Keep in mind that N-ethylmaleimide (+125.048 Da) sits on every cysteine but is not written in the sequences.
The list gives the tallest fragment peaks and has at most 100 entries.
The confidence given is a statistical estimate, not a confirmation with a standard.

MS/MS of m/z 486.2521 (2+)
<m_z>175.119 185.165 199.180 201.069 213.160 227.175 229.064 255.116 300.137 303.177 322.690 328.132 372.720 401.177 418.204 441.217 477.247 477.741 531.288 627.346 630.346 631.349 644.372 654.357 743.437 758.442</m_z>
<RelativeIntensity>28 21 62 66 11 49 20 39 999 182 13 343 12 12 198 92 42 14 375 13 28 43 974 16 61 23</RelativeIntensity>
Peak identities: 300.137 = a2, 644.372 = y6, 531.288 = y5, 328.132 = b2, 418.204 = y4, 303.177 = y3, 441.217 = b3, 201.069 = a1, 199.180 = internal-LL-CO, 743.437 = y7, 227.175 = internal-LL, 477.247 = precursor-H2O(2+), 175.119 = y1, 185.165 = internal-VL-CO, 477.741 = precursor-NH3(2+), 627.346 = y6-NH3, 322.690 = y6(2+), 401.177 = y4-NH3, 213.160 = internal-VL
Putative peptide: CVLLDGAR 99%
Modified residues: only the fixed ones; Error: -1.0 ppm; Matched intensity: 95%; Bonds covered: 6 of 7; From protein: mannose-1-phosphate guanylyltransferase (FGENESH: predicted gene_6.417, A0A061AYE4); Residues: 297-304; Neutral mass: 970.490 Da; Residues the ladder does not order: G6-A7

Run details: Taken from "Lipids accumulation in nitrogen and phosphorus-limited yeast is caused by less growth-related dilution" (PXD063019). The study covers Yarrowia lipolytica and Rhodotorula toruloides. Sample details: strain: IFO0880; material: cells; method: label-free data-dependent acquisition, Orbitrap Fusion Lumos. Peptides were produced with trypsin as the protease. Ion dissociation was performed by HCD.